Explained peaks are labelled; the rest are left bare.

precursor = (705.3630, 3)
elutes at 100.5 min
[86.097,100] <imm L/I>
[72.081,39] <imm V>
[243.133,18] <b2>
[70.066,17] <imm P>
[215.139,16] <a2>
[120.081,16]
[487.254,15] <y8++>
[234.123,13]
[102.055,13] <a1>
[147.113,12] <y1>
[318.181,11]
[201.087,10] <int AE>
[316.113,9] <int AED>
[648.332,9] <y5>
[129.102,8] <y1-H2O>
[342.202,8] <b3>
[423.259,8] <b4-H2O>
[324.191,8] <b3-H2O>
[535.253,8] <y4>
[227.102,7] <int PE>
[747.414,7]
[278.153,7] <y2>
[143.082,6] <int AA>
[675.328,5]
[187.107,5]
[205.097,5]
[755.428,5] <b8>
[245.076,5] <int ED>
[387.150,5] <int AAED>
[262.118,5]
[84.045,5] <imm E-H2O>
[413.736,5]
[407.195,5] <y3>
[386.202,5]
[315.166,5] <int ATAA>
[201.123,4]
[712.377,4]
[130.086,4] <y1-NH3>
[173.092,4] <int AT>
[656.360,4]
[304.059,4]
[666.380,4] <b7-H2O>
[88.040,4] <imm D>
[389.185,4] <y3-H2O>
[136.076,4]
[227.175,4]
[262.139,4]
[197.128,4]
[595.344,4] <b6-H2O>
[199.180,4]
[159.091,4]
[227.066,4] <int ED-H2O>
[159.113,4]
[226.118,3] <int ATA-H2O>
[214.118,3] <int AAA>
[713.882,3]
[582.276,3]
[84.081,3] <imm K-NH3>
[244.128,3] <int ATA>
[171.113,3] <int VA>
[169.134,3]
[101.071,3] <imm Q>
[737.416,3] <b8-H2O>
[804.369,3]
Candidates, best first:
* ELVVATAAAAEDPEVIQEMK [very high]
Chemical formula: C91H152N22O33S
Matched intensity: 75%
From protein: Aminopeptidase 2 (CNAG_04009, J9VLP9)
Order taken from the database: E1-L2, V4-A8, A9-D12, P13-V15

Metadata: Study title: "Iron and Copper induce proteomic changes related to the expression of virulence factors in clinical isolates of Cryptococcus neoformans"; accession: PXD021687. Organism of origin: Cryptococcus neoformans VNI. Conditions of this sample: strain: clinical isolate 2807 (VNI); material: cytoplasmic protein extract of yeast cells; medium: minimal medium. Proteins were proteolysed with trypsin. Tandem mass spectra were obtained on Q Exactive HF.